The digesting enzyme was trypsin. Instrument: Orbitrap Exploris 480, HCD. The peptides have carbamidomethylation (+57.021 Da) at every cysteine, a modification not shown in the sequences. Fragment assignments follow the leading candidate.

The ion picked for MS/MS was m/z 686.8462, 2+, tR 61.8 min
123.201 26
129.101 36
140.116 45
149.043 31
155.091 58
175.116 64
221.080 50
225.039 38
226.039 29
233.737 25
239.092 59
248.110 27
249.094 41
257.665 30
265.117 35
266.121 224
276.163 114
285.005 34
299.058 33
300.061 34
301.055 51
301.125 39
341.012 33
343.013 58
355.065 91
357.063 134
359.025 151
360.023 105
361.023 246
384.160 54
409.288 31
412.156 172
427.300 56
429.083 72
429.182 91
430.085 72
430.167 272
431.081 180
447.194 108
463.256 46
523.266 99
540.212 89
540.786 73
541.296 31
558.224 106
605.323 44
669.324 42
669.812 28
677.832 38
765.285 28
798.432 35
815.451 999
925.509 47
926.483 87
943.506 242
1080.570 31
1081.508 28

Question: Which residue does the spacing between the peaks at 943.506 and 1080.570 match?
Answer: Delta = 137.064; match: histidine (H) (residue mass 137.059).

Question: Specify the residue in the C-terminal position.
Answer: Arginine (R)

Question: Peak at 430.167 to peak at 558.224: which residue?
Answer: The two peaks differ by 128.057; this matches glutamine (Q), residue mass 128.059.

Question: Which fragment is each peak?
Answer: {"815.451": "y7", "430.167": "b3", "943.506": "y8", "266.121": "HQ internal", "412.156": "b3-H2O", "276.163": "y2", "558.224": "b4", "429.182": "YHQ internal", "540.212": "b4-H2O", "926.483": "y8-NH3", "540.786": "y9(2+)", "175.116": "y1", "925.509": "y8-H2O", "463.256": "y8-H2O(2+)", "605.323": "y5", "301.125": "YH internal", "677.832": "p-H2O(2+)", "798.432": "y7-NH3", "265.117": "a2", "1080.570": "y9"}

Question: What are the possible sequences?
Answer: EYHQPLSLETR [almost certain]

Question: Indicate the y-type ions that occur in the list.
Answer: y1, y2, y5, y7, y8 and y9.